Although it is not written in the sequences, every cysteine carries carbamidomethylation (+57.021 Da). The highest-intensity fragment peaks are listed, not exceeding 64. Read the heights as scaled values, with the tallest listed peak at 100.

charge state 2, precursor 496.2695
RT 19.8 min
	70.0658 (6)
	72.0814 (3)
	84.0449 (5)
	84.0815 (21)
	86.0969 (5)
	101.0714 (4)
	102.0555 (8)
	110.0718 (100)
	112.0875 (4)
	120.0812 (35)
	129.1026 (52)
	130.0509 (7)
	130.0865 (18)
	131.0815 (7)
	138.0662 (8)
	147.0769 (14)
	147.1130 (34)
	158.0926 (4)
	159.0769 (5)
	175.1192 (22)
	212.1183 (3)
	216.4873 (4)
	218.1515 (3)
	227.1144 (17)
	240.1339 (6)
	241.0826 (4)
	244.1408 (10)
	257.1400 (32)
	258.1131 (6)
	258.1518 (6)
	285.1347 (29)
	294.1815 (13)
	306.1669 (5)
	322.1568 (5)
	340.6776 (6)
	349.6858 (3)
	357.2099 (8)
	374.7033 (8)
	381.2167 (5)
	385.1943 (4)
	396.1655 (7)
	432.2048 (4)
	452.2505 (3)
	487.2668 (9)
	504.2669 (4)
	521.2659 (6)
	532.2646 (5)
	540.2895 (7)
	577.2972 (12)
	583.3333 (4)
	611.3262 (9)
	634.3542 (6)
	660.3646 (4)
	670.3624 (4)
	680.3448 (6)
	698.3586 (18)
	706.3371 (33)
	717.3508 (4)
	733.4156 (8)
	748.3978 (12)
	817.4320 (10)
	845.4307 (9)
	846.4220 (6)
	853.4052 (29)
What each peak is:
m/z 70.0658: Imm-P
m/z 84.0449: Imm-Q-NH3
m/z 84.0815: Imm-K-NH3
m/z 101.0714: Imm-Q
m/z 112.0875: Imm-R-NH3
m/z 120.0812: Imm-F
m/z 129.1026: y1-H2O
m/z 130.0865: y1-NH3
m/z 147.1130: y1
m/z 227.1144: b2-NH3
m/z 244.1408: b2
m/z 294.1815: y2
m/z 306.1669: b6(2+)
m/z 340.6776: b7-H2O(2+)
m/z 349.6858: b7(2+)
m/z 374.7033: y7(2+)
m/z 381.2167: y3
m/z 452.2505: y4
m/z 487.2668: prec-H2O(2+)
m/z 540.2895: b5
m/z 583.3333: a6
m/z 611.3262: b6
m/z 670.3624: a7
m/z 680.3448: b7-H2O
m/z 698.3586: b7
m/z 748.3978: y7
m/z 817.4320: a8
m/z 845.4307: b8
Leading candidate: SRPAQASFK, 0.98
Formula: C43H70N14O13; Calculated mass: 990.5247 Da; Error: -0.2 ppm; Matched intensity: 45%; Bonds covered: 5 of 8; Taxon: Ectocarpus siliculosus; Observed mass: 990.524 Da; Order not fixed by the main ion series: S1-R2, P3-Q5

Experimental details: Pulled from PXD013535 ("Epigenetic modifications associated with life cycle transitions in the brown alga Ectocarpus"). The sample was obtained from Ectocarpus siliculosus. Experimental condition: strain: Ec32; material: histones from isolated nuclei; extract: acid-extracted histones, SDS-PAGE gel band, protease digest. The sample was digested using trypsin. These are HCD spectra acquired on Q Exactive HF-X.